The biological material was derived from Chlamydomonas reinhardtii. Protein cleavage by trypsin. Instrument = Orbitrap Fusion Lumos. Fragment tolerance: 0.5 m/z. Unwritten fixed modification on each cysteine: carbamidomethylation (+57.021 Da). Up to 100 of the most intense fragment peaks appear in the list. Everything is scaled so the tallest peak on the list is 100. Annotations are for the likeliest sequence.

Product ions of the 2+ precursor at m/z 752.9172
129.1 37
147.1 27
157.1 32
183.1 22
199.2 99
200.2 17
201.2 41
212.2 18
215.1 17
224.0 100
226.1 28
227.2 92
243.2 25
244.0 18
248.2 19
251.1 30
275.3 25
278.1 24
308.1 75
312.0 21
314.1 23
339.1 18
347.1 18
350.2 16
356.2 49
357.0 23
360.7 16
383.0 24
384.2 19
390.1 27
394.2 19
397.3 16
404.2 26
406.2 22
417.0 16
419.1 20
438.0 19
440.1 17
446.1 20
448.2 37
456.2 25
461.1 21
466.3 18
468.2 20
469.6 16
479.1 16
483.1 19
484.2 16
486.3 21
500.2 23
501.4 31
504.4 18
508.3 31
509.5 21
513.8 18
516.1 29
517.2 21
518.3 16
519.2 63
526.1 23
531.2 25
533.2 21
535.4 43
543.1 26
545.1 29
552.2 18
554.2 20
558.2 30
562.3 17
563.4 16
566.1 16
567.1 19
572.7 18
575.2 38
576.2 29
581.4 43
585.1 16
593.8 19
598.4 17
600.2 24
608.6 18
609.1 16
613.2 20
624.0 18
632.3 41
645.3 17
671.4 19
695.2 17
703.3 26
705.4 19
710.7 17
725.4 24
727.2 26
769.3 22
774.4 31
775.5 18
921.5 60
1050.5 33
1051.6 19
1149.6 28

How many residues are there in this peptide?
It has 13 residues.

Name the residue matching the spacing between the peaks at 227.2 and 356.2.
Observed 129.0, residue mass 129.0, matched to glutamate (E).

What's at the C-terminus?
Lysine, i.e. K.

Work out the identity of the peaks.
y1 +K = 147.1 | y2 +K = 275.3 | y3 +D = 390.1 | y4 +E = 519.2 | y5 +L = 632.3 | y7 +AA = 774.4 | y8 +F = 921.5 | y9 +E = 1050.5 | y10 +V = 1149.6 | y10²⁺ = 575.2 | b2 +LL = 227.2 | b3 +E = 356.2 | y1-H2O = 129.1 | a2 = 199.2 | y7 isotope = 775.5 | y9 isotope = 1051.6

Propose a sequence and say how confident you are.
  LLEVEFAALEDKK [0.99]

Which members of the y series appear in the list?
y1, y2, y3, y4, y5, y7, y8, y9 and y10.

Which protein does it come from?
Calcium sensing receptor (CaS, Q75T33), residues 258 to 270; the same sequence is also encoded elsewhere (other genes: 1).

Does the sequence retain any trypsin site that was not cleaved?
Missed cleavages: 1; C-terminal to K12.

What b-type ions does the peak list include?
b2 and b3.